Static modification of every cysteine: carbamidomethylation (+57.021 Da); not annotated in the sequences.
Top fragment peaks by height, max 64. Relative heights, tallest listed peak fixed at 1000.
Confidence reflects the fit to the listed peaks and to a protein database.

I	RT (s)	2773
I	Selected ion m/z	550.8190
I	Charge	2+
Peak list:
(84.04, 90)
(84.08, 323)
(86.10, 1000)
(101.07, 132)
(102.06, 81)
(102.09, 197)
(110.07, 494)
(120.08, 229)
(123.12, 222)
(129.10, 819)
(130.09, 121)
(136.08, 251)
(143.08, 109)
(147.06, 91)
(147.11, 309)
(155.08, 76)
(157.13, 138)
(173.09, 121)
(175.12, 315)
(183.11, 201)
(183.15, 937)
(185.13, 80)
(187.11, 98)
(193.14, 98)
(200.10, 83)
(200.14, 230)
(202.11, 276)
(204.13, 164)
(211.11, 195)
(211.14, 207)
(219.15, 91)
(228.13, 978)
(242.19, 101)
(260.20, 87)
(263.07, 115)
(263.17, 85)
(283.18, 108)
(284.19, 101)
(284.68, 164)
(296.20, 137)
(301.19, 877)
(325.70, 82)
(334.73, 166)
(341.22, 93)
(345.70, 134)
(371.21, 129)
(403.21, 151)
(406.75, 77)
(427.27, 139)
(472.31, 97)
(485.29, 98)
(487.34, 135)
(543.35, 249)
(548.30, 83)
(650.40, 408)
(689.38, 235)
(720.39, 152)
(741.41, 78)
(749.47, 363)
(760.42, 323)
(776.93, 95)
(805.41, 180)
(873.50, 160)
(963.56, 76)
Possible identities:
- LNIAAQTELK: 0.99
PTMs: none | Chemical formula: C48H85N13O16 | Calculated mass: 1099.6237 Da | Error: -0.3 ppm | Share of listed intensity explained: 37% | Backbone bonds with an ion: 5 of 9 | Protein match: PPM-type phosphatase domain-containing protein (Esi_0136_0048, D7FJS4) | Organism: Ectocarpus siliculosus | Neutral mass: 1099.623 Da | Residues whose order the peaks leave open: L1-N2, A5-E8
What each peak is:
84.04: imm. E-H2O
84.08: imm. K-NH3
86.10: imm. L/I
101.07: imm. Q
102.06: imm. E
129.10: y1-H2O
130.09: y1-NH3
147.11: y1
200.14: a2
211.11: b2-NH3
228.13: b2
242.19: y2-H2O
260.20: y2
341.22: b3
689.38: y6
760.42: y7
873.50: y8

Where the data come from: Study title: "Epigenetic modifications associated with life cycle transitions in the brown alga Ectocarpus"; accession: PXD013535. Material from Ectocarpus siliculosus was analysed. Sample details: strain: Ec32; material: histones from isolated nuclei; extract: acid-extracted histones, SDS-PAGE gel band, protease digest. Digestion: trypsin. For these measurements the instrument was Q Exactive HF-X and fragmentation was done by HCD.